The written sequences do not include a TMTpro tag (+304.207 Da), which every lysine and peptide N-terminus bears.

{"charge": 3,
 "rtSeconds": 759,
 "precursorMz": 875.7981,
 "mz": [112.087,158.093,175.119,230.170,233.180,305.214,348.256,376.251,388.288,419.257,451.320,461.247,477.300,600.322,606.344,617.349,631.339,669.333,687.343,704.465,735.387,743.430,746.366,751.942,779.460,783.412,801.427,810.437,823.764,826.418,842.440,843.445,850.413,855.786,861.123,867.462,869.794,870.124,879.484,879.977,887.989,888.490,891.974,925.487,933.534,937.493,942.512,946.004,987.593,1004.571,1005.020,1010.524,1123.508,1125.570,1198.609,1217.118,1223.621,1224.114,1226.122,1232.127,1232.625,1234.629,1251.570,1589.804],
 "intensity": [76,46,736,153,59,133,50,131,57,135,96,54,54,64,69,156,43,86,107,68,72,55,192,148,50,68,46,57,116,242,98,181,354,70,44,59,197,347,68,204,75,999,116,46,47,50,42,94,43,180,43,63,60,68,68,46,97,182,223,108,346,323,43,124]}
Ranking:
* ATEEDGSEQKVPEATNRR - very strong
PTMs: only the fixed ones; Calculated mass: 2624.3651 Da; Precursor error: +2.8 ppm; Matched intensity: 61%; Bond coverage: 11 of 17; From protein: Antithrombin-III (Serpinc1, P32261); Order not shown by the fragments: G6-E8, P12-E13, A14-R17
Marked peaks: R-NH3 immonium 112.087; y1-NH3 158.093; y1 175.119; tag ion 305.214; a1 348.256; b1 376.251; b2 477.300; y5-NH3 600.322; b3 606.344; y5 617.349; int. PEATNR 669.333; b4 735.387; y10-NH3++ 743.430; y10++ 751.942; y7-NH3 826.418; b10++ 842.440; y7 843.445; b5 850.413; p-H2O+++ 869.794; p-NH3+++ 870.124; y13-H2O++ 879.484; y13-NH3++ 879.977; y13++ 888.490; b11++ 891.974; y8-NH3 925.487; y14-NH3++ 937.493; y8 942.512; y14++ 946.004; b13++ 1005.020; y15++ 1010.524; b8 1123.508; y17++ 1125.570; b9 1251.570

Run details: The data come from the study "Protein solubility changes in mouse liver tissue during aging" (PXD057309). Sample origin: Mus musculus. The sample: run type: fraction series; material: liver; fraction: 15. Proteolysis: trypsin. Mass spectrometer: Orbitrap Exploris 480. Fragmentation method: HCD.